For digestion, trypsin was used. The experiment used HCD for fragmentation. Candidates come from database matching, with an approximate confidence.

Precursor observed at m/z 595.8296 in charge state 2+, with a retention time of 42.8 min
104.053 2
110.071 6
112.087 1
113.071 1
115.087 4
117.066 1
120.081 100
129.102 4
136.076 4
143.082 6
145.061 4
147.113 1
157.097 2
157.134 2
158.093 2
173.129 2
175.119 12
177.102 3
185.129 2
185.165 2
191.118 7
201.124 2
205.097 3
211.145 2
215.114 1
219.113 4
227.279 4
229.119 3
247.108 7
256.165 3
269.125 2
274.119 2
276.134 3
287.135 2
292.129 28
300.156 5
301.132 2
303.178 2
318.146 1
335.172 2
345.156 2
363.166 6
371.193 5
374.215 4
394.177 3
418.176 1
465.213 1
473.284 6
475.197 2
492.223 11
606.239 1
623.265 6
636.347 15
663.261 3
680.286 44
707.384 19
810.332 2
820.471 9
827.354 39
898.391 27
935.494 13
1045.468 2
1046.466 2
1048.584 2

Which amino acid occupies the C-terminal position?
Arginine (R)

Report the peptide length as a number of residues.
The peptide has 12 residues.

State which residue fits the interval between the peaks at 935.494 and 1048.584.
A residue mass of 113.084, that of leucine or isoleucine (L/I), matches the observed gap of 113.090.

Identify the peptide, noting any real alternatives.
#1 AALDLAYVAAGR [99%]

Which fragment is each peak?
{"y7": 707.384, "y6": 636.347, "y9": 935.494, "y1": 175.119, "y8": 820.471, "y5": 473.284, "b2": 143.082, "ALD internal": 300.156, "b4": 371.193, "a2": 115.087, "y4": 374.215, "immonium Y": 136.076, "b3": 256.165, "y10": 1048.584, "y1-NH3": 158.093, "y3": 303.178, "immonium R-NH3": 112.087, "y2-NH3": 215.114}